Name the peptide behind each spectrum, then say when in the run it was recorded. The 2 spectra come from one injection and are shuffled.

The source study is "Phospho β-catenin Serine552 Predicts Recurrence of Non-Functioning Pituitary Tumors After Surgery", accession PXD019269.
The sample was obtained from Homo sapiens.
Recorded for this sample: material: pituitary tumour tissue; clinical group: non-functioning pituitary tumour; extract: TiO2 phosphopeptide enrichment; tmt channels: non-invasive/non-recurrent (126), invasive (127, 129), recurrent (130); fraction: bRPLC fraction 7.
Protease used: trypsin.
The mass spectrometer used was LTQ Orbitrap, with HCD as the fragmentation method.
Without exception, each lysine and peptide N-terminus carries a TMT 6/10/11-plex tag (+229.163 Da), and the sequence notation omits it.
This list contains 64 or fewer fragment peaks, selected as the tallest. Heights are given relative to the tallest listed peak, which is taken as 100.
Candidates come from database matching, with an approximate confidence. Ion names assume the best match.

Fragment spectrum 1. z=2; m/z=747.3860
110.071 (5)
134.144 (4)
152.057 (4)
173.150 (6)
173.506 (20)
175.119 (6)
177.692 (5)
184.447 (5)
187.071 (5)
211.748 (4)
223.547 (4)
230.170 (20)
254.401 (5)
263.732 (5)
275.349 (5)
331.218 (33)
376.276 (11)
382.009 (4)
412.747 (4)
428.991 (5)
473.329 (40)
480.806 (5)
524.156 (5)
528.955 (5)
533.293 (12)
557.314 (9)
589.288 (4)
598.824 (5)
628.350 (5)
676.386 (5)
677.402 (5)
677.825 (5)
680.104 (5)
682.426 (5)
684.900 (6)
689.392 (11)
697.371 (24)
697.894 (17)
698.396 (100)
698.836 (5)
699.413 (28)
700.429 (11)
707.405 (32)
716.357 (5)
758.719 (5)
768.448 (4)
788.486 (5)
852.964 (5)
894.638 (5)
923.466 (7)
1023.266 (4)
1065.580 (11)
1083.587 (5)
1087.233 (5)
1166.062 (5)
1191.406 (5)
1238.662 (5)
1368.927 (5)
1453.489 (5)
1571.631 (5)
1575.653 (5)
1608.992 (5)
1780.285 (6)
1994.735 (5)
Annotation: 376.276 y1 | 473.329 y2 | 331.218 b1 | 557.314 b3 | 628.350 b4 | 768.448 y5-H3PO4 | 1065.580 y8-H3PO4 | 533.293 y8-H3PO4++ | 697.371 b5-H3PO4 | 923.466 b7-H3PO4 | 698.396 precursor-H3PO4++ | 230.170 intact tag
Possible sequences: {"TPEAS[+79.9663]PEPK": "near certain, 99%"}
Retention time: 27.6 min

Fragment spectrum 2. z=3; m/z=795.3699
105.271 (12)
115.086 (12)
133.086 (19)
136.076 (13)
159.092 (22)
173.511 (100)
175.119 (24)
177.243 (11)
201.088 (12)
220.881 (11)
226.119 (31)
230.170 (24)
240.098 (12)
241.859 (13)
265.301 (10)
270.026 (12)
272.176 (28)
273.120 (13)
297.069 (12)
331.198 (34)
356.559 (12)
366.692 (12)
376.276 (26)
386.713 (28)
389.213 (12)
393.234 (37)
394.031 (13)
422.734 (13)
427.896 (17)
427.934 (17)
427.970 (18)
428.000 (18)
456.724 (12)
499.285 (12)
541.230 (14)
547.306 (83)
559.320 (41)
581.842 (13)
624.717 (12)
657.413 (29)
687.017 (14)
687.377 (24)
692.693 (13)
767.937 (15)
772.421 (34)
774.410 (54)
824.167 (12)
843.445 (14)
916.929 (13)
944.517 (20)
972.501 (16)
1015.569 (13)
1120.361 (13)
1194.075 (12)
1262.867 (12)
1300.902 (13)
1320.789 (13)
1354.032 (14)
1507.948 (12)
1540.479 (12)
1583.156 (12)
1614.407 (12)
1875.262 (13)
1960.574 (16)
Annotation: 175.119 y1 | 389.213 y3 | 559.320 y5 | 687.377 y6 | 774.410 y7 | 944.517 y9 | 393.234 b1 | 547.306 b3 | 772.421 b5 | 972.501 b7 | 273.120 y2-NH3 | 136.076 imm. Y | 230.170 intact tag
Possible sequences: {"YPGPQAEGDS[+79.9663]EGLSQGLVDR": "near certain, 99%"}
Retention time: 55.4 min